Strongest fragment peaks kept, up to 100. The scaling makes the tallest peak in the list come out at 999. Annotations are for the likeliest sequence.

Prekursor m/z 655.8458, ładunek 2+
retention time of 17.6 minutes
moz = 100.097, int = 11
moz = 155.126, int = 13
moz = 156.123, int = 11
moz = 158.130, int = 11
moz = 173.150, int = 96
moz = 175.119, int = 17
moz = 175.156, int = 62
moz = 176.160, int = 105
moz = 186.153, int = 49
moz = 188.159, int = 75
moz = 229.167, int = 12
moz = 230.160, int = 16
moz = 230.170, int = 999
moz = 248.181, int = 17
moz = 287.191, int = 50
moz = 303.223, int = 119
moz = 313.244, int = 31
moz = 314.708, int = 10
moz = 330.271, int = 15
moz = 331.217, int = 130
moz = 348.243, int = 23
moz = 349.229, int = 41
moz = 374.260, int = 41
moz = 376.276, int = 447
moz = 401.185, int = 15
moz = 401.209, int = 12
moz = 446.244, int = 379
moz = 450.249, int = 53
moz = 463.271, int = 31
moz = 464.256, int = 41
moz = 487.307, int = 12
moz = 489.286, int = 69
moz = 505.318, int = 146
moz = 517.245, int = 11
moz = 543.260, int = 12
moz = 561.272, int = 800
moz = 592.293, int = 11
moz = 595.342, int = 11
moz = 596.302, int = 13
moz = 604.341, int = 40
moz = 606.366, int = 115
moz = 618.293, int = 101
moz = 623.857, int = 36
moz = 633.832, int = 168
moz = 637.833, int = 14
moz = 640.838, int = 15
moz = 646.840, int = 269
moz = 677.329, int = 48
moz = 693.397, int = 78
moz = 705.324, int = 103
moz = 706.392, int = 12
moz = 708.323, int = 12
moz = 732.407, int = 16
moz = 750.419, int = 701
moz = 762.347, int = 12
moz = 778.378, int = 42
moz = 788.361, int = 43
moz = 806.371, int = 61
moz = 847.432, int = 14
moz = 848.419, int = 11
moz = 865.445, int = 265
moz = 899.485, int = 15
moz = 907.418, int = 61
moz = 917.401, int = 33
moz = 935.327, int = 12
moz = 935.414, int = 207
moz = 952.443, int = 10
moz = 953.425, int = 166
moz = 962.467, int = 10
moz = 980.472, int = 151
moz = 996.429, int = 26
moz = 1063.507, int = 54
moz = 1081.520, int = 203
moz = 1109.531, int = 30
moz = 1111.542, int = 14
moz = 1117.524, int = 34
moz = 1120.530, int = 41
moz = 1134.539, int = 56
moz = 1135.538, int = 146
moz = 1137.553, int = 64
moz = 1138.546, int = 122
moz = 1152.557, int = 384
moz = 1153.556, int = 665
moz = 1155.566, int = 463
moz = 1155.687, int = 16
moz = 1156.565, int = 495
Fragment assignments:
mz,ion
376.276,y1
505.318,y2
606.366,y3
693.397,y4
750.419,y5
865.445,y6
980.472,y7
331.217,b1
446.244,b2
561.272,b3
618.293,b4
705.324,b5
806.371,b6
935.414,b7
487.307,y2-H2O
732.407,y5-H2O
847.432,y6-H2O
848.419,y6-NH3
962.467,y7-H2O
543.260,b3-H2O
788.361,b6-H2O
917.401,b7-H2O
303.223,a1
677.329,a5
778.378,a6
907.418,a7
646.840,precursor-H2O^2
230.170,intact tag
Proposed sequence: [+229.1629]-TDDGSTEK[+229.1629]
Confidence: 0.99
Mods: a TMT 6/10/11-plex tag on the N-terminus and a TMT 6/10/11-plex tag on K8; Monoisotopic mass: 1309.6767 Da; Matched intensity: 56%; Cleavages seen: 7 of 7; Organism: Rattus norvegicus; Neutral mass: 1309.677 Da

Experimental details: Taxon: Rattus norvegicus. The peptides result from digestion with trypsin. The instrument in this experiment was Q Exactive; ions were fragmented by HCD.